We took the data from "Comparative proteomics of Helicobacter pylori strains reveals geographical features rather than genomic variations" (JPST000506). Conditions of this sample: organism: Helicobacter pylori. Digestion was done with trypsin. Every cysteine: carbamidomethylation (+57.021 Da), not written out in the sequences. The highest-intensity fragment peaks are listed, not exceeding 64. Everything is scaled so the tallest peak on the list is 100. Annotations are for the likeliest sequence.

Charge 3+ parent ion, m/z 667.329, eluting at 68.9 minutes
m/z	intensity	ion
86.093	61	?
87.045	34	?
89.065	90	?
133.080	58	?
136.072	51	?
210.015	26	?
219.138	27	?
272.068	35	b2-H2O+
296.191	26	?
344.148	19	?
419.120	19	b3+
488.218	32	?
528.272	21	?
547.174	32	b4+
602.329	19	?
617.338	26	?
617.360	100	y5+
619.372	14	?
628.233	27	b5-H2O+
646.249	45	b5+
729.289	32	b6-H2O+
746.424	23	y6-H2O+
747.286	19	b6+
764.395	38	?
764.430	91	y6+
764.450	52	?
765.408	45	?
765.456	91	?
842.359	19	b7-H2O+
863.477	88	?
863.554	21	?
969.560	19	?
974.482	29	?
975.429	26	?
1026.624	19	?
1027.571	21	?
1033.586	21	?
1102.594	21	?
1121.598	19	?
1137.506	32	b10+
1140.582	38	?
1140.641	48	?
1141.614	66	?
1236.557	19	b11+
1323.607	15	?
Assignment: ECEQVTLGGYVFSLLER, highly likely
PTMs: only the fixed ones
Theoretical neutral mass: 1998.9721 Da
Explained intensity: 29%
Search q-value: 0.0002
Precursor neutral mass: 1998.965 Da